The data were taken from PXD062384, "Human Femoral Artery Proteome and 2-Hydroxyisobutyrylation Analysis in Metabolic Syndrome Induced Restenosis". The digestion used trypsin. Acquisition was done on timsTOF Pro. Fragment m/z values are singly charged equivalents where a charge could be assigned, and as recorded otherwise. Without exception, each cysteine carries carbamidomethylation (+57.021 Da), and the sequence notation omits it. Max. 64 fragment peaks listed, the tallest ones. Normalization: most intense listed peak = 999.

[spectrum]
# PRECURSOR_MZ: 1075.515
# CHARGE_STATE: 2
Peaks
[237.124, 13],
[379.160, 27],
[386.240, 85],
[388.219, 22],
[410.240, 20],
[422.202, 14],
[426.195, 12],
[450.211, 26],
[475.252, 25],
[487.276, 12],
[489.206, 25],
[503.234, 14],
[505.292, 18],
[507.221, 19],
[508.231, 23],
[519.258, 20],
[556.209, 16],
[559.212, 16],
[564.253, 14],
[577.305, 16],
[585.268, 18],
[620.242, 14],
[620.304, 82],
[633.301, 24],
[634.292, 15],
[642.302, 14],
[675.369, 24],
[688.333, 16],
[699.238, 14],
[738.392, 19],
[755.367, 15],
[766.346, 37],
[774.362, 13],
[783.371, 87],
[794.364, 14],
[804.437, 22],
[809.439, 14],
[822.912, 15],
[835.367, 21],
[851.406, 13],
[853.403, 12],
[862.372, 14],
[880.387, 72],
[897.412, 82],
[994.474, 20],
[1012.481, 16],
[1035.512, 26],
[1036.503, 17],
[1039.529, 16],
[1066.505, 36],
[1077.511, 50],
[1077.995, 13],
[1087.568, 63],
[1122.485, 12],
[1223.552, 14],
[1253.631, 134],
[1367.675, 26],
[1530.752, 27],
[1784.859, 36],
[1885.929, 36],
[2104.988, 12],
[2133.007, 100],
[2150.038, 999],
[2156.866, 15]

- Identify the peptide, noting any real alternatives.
  TYNAGLYNPPYSAQSHPAAK
Est. probability: 0.99
Also possible: none

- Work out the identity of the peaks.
  386.240 = y4, 738.392 = y7 +QSH, 809.439 = y8 +A, 1253.631 = y12, 1367.675 = y13 +N, 1530.752 = y14 +Y, 1885.929 = y18, 379.160 = b3 +TYN, 507.221 = b5 +AG, 620.304 = b6 +L, 783.371 = b7 +Y, 897.412 = b8 +N, 994.474 = b9 +P, 489.206 = b5-H2O, 766.346 = b7-NH3, 880.387 = b8-NH3, 237.124 = a2, 1066.505 = precursor-H2O(2+), 2150.038 = precursor, 450.211 = QSHP internal

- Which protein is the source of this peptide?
  Sorbin and SH3 domain-containing protein 2 (SORBS2, O94875), residues 123 to 142.

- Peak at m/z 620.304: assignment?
  m/z 620.304 is b6: the first 6 residues (TYNAGL), charge 1+.

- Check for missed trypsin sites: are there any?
  No missed cleavages.

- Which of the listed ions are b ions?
  b3, b5, b6, b7, b8 and b9.